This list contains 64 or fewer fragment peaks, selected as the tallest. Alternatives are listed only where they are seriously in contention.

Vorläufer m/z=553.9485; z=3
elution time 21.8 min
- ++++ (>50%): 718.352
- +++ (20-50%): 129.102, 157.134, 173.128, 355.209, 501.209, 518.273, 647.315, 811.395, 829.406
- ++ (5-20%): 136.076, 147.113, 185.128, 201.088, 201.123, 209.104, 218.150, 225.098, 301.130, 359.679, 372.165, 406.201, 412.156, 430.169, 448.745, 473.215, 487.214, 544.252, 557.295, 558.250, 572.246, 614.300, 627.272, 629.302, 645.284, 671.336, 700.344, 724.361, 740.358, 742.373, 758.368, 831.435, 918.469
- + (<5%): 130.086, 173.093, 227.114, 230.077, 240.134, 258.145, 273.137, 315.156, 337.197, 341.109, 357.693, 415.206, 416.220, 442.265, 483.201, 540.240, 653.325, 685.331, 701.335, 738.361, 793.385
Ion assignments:
147.113 y1 +K
218.150 y2 +A
355.209 y3 +H
518.273 y4 +Y
647.315 y5 +E
718.352 y6 +A
359.679 y6^2
831.435 y7 +L
416.220 y7^2
918.469 y8 +S
738.361 y14^2
185.128 b2 +AL
442.265 b4 +KE
557.295 b5 +D
671.336 b7 +GG
742.373 b8 +A
829.406 b9 +S
415.206 b9^2
653.325 b13^2
129.102 y1-H2O
130.086 y1-NH3
201.123 y2-NH3
337.197 y3-H2O
629.302 y5-H2O
315.156 y5-H2O^2
700.344 y6-H2O
724.361 b8-H2O
811.395 b9-H2O
406.201 b9-H2O^2
157.134 a2
173.093 internal AE-CO
201.088 internal AE
209.104 internal HA
230.077 internal DGG
240.134 internal KE-H2O
258.145 internal KE
273.137 internal YH-CO
301.130 internal YH
372.165 internal YHA
430.169 internal EYH
501.209 internal AEYH
136.076 Y immonium
Best candidate: ALKEDGGASLAEYHAK - 0.99
Modifications: none
Molecular formula: C72H114N20O25
Cleavages seen: 12 of 15
Source protein: Apolipoprotein A-I (APOA1, A0A452S0P0)
Location: 203-218
Residues whose order the peaks leave open: A1-L2, K3-E4

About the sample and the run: The sample derives from Ursus arctos arctos. Conditions of this sample: material: blood plasma (EDTA); extract: 50K MWCO filter permeate. Proteins were cut into peptides with trypsin. Peptides were fragmented with HCD and the spectra were recorded on Q Exactive HF.